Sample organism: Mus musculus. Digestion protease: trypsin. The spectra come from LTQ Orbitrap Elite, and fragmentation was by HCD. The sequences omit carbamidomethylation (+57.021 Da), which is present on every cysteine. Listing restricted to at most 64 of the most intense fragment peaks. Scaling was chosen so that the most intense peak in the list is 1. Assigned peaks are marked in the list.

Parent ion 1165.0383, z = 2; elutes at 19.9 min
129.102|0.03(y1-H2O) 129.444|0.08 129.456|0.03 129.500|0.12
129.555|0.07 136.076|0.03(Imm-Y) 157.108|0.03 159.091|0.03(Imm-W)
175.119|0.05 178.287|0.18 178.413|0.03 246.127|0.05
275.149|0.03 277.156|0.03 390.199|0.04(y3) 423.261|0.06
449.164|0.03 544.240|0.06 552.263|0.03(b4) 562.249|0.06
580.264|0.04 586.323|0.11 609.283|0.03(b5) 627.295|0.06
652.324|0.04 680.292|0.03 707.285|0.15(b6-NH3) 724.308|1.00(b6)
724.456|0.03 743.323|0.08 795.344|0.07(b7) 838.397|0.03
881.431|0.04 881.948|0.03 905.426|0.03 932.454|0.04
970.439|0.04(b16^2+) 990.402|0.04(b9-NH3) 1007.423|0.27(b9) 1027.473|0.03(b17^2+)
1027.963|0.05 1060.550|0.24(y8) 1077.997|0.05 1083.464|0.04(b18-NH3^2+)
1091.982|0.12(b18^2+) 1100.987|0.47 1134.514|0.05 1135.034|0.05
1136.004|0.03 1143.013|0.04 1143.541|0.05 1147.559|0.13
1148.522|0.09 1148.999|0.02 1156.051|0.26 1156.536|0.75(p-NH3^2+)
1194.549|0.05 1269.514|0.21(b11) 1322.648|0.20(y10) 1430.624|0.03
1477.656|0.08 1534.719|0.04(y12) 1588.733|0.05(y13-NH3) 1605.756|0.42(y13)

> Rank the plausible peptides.
RYTMGDAPDFDRSQWLNEK [0.99]

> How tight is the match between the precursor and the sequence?
Against the calculated m/z of 1165.0369, the error is +1.2 ppm.

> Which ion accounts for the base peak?
The ion observed at m/z 724.308 is b6. It represents the first 6 residues (RYTMGD), charge 1+.

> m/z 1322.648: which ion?
The m/z 1322.648 peak is y10, meaning the last 10 residues (FDRSQWLNEK), charge 1+.